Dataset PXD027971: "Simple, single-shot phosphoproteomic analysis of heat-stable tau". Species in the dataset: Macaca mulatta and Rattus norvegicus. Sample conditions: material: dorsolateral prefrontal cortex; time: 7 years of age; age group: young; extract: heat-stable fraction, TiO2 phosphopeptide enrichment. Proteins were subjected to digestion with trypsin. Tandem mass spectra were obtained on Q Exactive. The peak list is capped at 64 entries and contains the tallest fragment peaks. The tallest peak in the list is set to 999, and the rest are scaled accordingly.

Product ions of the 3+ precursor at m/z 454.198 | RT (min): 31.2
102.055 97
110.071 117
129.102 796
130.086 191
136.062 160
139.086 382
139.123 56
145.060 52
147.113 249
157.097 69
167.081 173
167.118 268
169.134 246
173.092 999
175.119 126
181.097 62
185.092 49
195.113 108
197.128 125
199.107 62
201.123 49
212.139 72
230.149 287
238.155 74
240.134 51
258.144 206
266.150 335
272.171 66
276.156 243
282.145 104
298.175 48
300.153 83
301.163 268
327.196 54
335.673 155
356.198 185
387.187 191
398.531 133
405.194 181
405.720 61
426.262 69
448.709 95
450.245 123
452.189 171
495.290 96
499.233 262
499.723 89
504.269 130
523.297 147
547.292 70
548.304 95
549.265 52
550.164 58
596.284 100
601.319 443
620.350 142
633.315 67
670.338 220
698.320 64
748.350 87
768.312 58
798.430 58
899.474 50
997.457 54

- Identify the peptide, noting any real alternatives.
  1) S(+79.97)PVTKS(+79.97)PVEEK (99%)

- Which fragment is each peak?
  147.113 [y1], 276.156 [y2], 405.194 [y3], 504.269 [y4], 601.319 [y5], 301.163 [y5^2], 768.312 [y6], 448.709 [y7^2], 997.457 [y8], 499.233 [y8^2], 398.531 [y10^3], 129.102 [y1-18], 130.086 [y1-17], 258.144 [y2-18], 387.187 [y3-18], 670.338 [y6-98], 335.673 [y6-98^2], 798.430 [y7-98], 899.474 [y8-98], 450.245 [y8-98^2], 548.304 [y10-98^2], 167.081 [b2-98], 266.150 [b3-98], 495.290 [b5-98], 298.175 [internal PVT], 102.055 [imm. E]